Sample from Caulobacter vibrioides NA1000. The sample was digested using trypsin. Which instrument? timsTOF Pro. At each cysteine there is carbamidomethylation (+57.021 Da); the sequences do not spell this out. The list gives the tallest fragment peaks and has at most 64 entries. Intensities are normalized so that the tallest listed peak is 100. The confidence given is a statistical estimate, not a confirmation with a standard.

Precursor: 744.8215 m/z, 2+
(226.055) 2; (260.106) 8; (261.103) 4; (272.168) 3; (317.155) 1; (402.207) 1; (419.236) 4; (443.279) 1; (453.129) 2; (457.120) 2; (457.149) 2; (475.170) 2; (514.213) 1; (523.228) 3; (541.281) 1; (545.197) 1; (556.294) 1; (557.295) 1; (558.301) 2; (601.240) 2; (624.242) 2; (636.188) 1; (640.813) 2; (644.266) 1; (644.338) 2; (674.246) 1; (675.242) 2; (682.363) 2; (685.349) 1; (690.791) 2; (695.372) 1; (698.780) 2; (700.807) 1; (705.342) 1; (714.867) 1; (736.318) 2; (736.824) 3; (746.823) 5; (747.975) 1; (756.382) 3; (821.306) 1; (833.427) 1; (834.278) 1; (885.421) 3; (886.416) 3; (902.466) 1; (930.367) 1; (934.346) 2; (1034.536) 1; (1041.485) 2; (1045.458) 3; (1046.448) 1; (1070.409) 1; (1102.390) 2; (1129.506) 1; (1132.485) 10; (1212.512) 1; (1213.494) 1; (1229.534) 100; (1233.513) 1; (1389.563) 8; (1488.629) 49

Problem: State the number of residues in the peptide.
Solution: Length: 12 residues.

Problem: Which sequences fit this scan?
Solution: VCPSCEAEHFPR
Est. probability: 99%

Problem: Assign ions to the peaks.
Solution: {"260.11": "b2+", "272.17": "y2+", "402.21": "y3-NH3+", "419.24": "y3+", "523.23": "y8++", "556.29": "y4+", "674.25": "int(PSCEAE)", "685.35": "y5+", "736.32": "precursor-NH3++", "756.38": "y6+", "885.42": "y7+", "1045.46": "y8+", "1070.41": "b9+", "1132.49": "y9+", "1212.51": "y10-NH3+", "1229.53": "y10+", "1389.56": "y11+", "1488.63": "precursor+"}

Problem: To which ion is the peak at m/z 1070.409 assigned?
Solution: Assignment for m/z 1070.409: b9+, i.e. the first 9 residues (VCPSCEAEH), charge 1+.

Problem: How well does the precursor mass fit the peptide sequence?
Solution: The m/z should be 744.8216 in theory, so the error is -0.1 ppm.

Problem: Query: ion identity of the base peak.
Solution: Ion: y10+. m/z: 1229.534. Corresponds to the last 10 residues (PSCEAEHFPR), charge 1+.